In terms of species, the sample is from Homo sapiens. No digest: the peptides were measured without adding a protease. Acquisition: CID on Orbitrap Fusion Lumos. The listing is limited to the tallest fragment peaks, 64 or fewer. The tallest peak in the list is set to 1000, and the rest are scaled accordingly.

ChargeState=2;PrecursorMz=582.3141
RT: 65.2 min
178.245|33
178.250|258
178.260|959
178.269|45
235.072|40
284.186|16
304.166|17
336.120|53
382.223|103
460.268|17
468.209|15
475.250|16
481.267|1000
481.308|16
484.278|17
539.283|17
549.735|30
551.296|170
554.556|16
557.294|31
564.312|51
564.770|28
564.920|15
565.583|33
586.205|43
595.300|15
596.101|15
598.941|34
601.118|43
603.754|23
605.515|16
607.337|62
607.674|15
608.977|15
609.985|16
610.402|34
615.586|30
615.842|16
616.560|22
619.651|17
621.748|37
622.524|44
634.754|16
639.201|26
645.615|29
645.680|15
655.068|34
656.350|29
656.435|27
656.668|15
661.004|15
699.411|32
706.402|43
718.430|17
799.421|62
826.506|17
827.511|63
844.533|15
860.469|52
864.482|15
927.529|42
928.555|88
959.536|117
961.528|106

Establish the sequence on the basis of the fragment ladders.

The precursor ion (m/z 582.3141, charge 2+) has a neutral mass of 1162.614 Da.

For the y series, read from the C-terminus and start from water plus a proton (19.018):
y2 304.166: +285.148 = maybe E + R, or V + W; order not shown
y3 460.268: +156.102 = R
y4 607.337: +147.069 = F
y5 706.402: +99.065 = V
y7 864.482: +158.080 = maybe A + S, or G + T; order not shown
y8 961.528: +97.046 = P
End of the y ladder to MH+: 202.09 = maybe A + M, or C + V, or T + T; order not shown

The b series is read from the N-terminus and starts from a proton (1.007):
b 557.294: +556.287 = a gap of unknown composition
b 860.469: +303.175 = maybe F + R; order not shown
b 959.536: +99.067 = V
From: last b ion; to: whole peptide (MH+ - H2O); difference: 186.07 = W

These singly charged ions give only part of the sequence: <202.09>P<158.080>VFRVW.

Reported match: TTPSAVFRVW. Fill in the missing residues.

202.09: TT, 202.095 by calculation
158.080: SA, 158.069 by calculation
Calculated mass 1162.613 Da; observed 1162.614 Da.

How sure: confident
Interpreted peaks: y2 304.166, y3 460.268, y8(2+) 481.267, b6-H2O 539.283, b6 557.294, y4 607.337, y5 706.402, b8 860.469, y7 864.482, b9 959.536, y8 961.528